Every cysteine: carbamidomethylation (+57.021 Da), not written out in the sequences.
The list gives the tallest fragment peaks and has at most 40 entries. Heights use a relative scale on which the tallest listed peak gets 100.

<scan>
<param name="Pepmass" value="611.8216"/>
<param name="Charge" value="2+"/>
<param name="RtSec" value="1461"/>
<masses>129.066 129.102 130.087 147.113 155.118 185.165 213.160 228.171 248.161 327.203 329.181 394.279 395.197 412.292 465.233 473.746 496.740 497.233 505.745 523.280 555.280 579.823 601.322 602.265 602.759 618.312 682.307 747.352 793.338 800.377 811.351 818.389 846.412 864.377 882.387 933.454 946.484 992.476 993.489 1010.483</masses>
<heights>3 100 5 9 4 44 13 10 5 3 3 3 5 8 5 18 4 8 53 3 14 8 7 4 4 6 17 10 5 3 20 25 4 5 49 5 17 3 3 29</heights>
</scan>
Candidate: IVKAEGTEM[Oxidation]TK - confident, 99%
Formula: C51H91N13O19S
Matched intensity: 92%
Observed mass: 1221.629 Da
Residues the ladder does not order: G6-E8
Peaks accounted for: 129.102: y1-H2O; 130.087: y1-NH3; 147.113: y1; 185.165: a2; 213.160: b2; 228.171: internal VK; 248.161: y2; 329.181: internal KAE; 394.279: b4-H2O; 395.197: y3; 412.292: b4; 473.746: y9-CH4SO(2+); 496.740: y9-H2O(2+); 497.233: y9-NH3(2+); 505.745: y9(2+); 523.280: y10-CH4SO(2+); 555.280: y10(2+); 579.823: parent-CH4SO(2+); 618.312: y6-CH4SO; 682.307: y6; 747.352: y7-CH4SO; 793.338: y7-H2O; 811.351: y7; 818.389: y8-CH4SO; 864.377: y8-H2O; 882.387: y8; 946.484: y9-CH4SO; 992.476: y9-H2O; 1010.483: y9

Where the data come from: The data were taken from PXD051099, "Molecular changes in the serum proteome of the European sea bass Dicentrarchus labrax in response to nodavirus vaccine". Sample source (organism): Dicentrarchus labrax. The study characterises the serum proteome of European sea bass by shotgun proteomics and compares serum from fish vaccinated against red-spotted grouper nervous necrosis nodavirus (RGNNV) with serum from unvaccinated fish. Recorded for this sample: material: blood serum. Peptides were produced with trypsin as the protease. Note that the instrument was Orbitrap Exploris 480.